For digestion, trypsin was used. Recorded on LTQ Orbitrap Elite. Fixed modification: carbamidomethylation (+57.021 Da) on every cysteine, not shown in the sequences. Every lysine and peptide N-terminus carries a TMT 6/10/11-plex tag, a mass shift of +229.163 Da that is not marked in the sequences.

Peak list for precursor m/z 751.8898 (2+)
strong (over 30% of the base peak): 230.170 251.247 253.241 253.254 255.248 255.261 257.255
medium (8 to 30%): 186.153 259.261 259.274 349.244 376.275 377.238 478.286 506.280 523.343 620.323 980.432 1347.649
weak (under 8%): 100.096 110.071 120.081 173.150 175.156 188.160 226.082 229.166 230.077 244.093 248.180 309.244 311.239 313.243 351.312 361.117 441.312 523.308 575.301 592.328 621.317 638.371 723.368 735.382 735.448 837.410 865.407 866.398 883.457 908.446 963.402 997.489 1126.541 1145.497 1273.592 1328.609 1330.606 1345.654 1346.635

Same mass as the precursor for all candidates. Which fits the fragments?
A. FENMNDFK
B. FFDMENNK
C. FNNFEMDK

Answer: A
Matched b and y ions per candidate: 11 for A, 3 for B and 3 for C.

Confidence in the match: 99%
Peak labels:
m/z 230.170: cleaved tag
m/z 523.343: y2
m/z 506.280: b2
m/z 349.244: a1
m/z 980.432: b6
m/z 620.323: b3
m/z 377.238: b1
m/z 376.275: y1
m/z 478.286: a2
m/z 592.328: a3
m/z 638.371: y3
m/z 120.081: imm. F
m/z 865.407: b5
m/z 963.402: b6-NH3
m/z 883.457: y5
m/z 997.489: y6
m/z 1126.541: y7
m/z 837.410: a5
m/z 735.382: y4-NH3